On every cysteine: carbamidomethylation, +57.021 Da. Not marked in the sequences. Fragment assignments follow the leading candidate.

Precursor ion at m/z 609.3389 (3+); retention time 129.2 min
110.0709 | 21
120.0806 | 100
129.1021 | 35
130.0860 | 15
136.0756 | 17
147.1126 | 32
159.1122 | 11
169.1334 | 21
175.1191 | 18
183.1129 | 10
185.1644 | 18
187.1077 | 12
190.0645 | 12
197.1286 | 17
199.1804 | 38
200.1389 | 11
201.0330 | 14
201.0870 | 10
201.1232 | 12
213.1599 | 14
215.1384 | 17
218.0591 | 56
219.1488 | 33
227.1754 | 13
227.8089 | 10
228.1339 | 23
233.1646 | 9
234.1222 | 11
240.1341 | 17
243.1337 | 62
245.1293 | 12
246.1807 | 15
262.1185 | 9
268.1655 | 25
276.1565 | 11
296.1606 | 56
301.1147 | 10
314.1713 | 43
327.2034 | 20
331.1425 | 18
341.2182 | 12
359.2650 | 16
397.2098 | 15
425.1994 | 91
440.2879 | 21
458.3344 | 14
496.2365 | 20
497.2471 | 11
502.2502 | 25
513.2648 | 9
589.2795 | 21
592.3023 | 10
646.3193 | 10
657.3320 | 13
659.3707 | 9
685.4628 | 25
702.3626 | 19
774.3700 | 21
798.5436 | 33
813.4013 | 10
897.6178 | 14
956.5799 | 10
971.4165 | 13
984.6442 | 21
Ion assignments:
y1 +K	147.1126
y2 +E	276.1565
y4 +PE	502.2502
y5 +S	589.2795
y6 +L	702.3626
b2 +LL	227.1754
y1-H2O	129.1021
y1-NH3	130.0860
y7-NH3	813.4013
a2	199.1804
ID: LLPVIDTMLQLSPEEK [0.90]
Elemental formula: C82H140N18O26S; Monoisotopic mass: 1824.9907 Da; Explained intensity: 16%; Backbone bonds with an ion: 6 of 15; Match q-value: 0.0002; Protein's organism: Mus musculus; Neutral mass: 1824.995 Da; Order not fixed by the main ion series: P3-Q10, P13-E14

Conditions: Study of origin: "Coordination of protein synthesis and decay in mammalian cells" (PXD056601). Sampled organism(s): Mus musculus. Cleaved with trypsin. Acquisition: HCD on Orbitrap Exploris 480.